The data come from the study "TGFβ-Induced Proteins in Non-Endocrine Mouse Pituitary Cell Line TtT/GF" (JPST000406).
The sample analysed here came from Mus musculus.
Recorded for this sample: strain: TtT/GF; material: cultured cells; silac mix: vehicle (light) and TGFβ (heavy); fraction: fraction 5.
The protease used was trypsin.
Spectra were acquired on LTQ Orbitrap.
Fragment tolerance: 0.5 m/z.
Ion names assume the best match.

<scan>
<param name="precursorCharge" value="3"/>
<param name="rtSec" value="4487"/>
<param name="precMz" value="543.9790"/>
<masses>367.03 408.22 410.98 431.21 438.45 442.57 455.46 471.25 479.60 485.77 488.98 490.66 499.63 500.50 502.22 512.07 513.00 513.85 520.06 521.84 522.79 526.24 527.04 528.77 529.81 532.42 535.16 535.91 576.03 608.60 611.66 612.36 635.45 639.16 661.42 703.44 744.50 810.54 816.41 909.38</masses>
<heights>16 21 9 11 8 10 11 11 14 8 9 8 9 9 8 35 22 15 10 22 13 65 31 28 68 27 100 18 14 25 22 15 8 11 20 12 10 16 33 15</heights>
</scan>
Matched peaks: 408.22: y(3) +VQR[Label:13C(6)], 608.60: y(5) +EA, 410.98: y(7) 2+ +VL, 471.25: b(5), 810.54: b(8) +PLE, 455.46: b(9) 2+ +V, 512.07: b(10) 2+ +L, 661.42: b(13) 2+ +EAV, 703.44: y(6)-H2O
Proposed peptides: {"LAGTQPLEVLEAVQR[Label:13C(6)]": "very likely, 85%", "another sequence or form": "long shot, 15%"}
Modifications: a heavy SILAC label on R15 | Theoretical neutral mass: 1628.9193 Da | Precursor mass error: -2.5 ppm | Backbone bonds with an ion: 6 of 14 | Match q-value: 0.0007 | From protein: Ubiquitin-like modifier-activating enzyme 1 (Uba1, Q02053) | Residues the ladder does not order: L1-Q5, P6-E8, E11-A12, Q14-R15